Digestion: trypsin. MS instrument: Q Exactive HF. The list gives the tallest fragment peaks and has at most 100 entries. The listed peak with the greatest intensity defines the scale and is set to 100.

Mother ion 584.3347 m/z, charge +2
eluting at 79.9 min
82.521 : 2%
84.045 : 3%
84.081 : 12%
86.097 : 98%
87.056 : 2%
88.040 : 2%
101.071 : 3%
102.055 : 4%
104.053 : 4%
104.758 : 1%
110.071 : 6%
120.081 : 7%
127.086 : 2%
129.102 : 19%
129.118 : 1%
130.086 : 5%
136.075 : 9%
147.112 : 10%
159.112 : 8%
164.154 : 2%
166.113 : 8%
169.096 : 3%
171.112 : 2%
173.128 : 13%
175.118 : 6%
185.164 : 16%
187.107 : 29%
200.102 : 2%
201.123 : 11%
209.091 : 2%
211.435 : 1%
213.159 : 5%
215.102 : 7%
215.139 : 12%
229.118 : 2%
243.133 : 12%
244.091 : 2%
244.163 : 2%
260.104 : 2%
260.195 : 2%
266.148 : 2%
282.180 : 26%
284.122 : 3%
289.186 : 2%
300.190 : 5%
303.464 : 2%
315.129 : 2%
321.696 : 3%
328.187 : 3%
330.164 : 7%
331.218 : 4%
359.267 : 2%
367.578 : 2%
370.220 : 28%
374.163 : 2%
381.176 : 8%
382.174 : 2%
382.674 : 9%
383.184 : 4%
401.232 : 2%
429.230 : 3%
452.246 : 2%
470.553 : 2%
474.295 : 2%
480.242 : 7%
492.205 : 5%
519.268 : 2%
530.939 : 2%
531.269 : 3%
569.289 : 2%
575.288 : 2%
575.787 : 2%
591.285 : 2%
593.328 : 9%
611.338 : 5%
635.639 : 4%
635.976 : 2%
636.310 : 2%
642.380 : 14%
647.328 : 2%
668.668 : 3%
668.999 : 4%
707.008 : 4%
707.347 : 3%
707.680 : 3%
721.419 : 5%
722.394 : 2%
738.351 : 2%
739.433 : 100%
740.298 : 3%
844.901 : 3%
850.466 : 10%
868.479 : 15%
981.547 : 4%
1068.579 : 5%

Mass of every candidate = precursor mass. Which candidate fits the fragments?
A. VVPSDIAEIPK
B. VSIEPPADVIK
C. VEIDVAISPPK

B fits best.

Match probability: 99%
Peak labels: 147.11: y1+ | 260.20: y2+ | 359.27: y3+ | 474.30: y4+ | 642.38: y6+ | 321.70: y6++ | 739.43: y7+ | 370.22: y7++ | 868.48: y8+ | 981.55: y9+ | 1068.58: y10+ | 187.11: b2+ | 300.19: b3+ | 429.23: b4+ | 129.10: y1-H2O+ | 130.09: y1-NH3+ | 721.42: y7-H2O+ | 722.39: y7-NH3+ | 850.47: y8-H2O+ | 169.10: b2-H2O+ | 282.18: b3-H2O+ | 159.11: a2+ | 173.13: internal SI-CO | 185.16: internal VI-CO | 201.12: internal SI | 213.16: internal VI | 215.10: internal DV | 215.14: internal IE-CO | 243.13: internal IE | 266.15: internal PPA | 284.12: internal PAD | 328.19: internal DVI | 330.16: internal SIE | 381.18: internal PPAD | 480.24: internal PPADV | 593.33: internal PPADVI | 84.05: E-H2O immonium | 84.08: K-NH3 immonium | 86.10: L/I immonium | 88.04: D immonium | 102.06: E immonium